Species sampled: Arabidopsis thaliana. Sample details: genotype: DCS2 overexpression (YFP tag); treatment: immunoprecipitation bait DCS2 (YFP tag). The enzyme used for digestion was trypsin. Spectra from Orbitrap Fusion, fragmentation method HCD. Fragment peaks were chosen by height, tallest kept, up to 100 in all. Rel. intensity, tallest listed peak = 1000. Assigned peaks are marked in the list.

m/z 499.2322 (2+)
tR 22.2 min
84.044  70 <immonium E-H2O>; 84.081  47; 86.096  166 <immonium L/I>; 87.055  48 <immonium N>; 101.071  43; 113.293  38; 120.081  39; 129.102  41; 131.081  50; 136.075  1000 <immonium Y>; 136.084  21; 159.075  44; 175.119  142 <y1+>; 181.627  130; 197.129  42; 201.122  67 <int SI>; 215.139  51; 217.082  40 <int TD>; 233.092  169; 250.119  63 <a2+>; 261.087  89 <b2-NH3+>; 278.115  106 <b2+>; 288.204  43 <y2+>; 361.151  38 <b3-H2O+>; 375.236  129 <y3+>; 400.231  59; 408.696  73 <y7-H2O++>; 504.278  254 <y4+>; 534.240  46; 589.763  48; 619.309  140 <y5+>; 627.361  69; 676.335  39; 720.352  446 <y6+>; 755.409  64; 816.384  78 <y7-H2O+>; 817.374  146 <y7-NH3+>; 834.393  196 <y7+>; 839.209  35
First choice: YNTDESIR - very high
Modifications: none | Elemental formula: C41H64N12O17 | Calculated mass: 996.4512 Da | Error: -1.4 ppm | Backbone bonds with an ion: 7 of 7 | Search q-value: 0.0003 | Specificity: one end was not made by the enzyme